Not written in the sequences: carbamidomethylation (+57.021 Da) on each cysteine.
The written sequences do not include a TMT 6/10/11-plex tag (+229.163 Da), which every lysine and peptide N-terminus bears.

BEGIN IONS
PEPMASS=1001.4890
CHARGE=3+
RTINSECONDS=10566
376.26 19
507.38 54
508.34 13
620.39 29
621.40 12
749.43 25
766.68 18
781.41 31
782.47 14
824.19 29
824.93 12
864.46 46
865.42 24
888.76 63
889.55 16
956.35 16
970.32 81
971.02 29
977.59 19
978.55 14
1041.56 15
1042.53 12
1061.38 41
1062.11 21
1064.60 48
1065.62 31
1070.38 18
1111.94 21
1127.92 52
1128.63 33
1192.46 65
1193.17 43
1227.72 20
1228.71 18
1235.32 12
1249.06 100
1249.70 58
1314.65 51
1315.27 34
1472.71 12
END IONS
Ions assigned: b(19)^2+ 1249.06, b(14)^2+ 970.32, b(18)^2+ 1192.46, b(13)^2+ 888.76, y(2) 507.38, b(17)^2+ 1127.92, y(7) 1064.60, y(5) 864.46, b(8) 1128.63, y(7) isotope 1065.62, b(5) 781.41, b(12)^2+ 824.19, y(3) 620.39, y(4) 749.43, y(5) isotope 865.42, y(16)^2+ 1111.94, y(8) 1227.72, y(6) 977.59, y(1) 376.26, b(11)^2+ 766.68, b(16)^2+ 1070.38, y(8) isotope 1228.71, b(7) 1041.56, y(6) isotope 978.55, b(5) isotope 782.47, y(2) isotope 508.34, y(3) isotope 621.40, b(7) isotope 1042.53
Top hit: HSVNNPYSQFQDEYSLDEIMK
Confidence in the match: 99%
Modifications: only the fixed ones; Calculated mass: 3001.4533 Da; Precursor mass error: -2.7 ppm; Backbone bonds with an ion: 13 of 20; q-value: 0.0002; Residues whose order the peaks leave open: H1-N5, P6-Y7, Q9-Q11

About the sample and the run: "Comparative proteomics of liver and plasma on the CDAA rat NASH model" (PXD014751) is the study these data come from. In terms of species, the sample is from Rattus norvegicus. Protease: trypsin. Note that the data were acquired on Orbitrap Fusion Lumos with CID fragmentation. Expect fragment mass errors of up to 0.5 m/z.